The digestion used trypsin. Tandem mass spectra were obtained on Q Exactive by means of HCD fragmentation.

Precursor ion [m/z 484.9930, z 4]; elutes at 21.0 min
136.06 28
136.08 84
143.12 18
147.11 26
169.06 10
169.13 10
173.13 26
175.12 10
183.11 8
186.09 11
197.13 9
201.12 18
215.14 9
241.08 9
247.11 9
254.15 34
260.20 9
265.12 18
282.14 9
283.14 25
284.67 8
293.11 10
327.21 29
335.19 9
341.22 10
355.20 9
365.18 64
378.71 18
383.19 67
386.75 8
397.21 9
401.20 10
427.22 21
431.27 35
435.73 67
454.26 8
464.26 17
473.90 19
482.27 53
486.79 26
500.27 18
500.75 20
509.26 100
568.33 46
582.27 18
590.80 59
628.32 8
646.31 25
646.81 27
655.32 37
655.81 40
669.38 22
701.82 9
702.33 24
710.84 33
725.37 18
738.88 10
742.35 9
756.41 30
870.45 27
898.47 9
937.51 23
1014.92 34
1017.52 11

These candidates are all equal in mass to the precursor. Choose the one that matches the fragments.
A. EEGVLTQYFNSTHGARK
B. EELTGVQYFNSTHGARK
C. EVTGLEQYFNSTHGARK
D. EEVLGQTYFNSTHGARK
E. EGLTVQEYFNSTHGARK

Choice E, EGLTVQEYFNSTHGARK. b and y ions with a match: 13 for A, 13 for B, 14 for C, 13 for D and 17 for E.

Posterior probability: 99%
Labelled peaks:
136.08,imm. Y
147.11,y1
169.06,b2-H2O
173.13,internal TV-CO
183.11,internal TV-H2O
197.13,internal LT-H2O
201.12,internal TV
215.14,internal LT
265.12,internal EY-CO
282.14,b3-H2O
284.67,y5²⁺
293.11,internal EY
335.19,y6²⁺
378.71,y7²⁺
383.19,b4-H2O
401.20,b4
427.22,y8-NH3²⁺
431.27,y4
435.73,y8²⁺
482.27,b5-H2O
500.27,b5
500.75,y9-NH3²⁺
509.26,y9²⁺
568.33,y5
590.80,y10²⁺
628.32,b6
646.31,y11-H2O²⁺
646.81,y11-NH3²⁺
655.32,y11²⁺
655.81,y11²⁺ isotope
669.38,y6
710.84,y12-NH3²⁺
756.41,y7
870.45,y8
1017.52,y9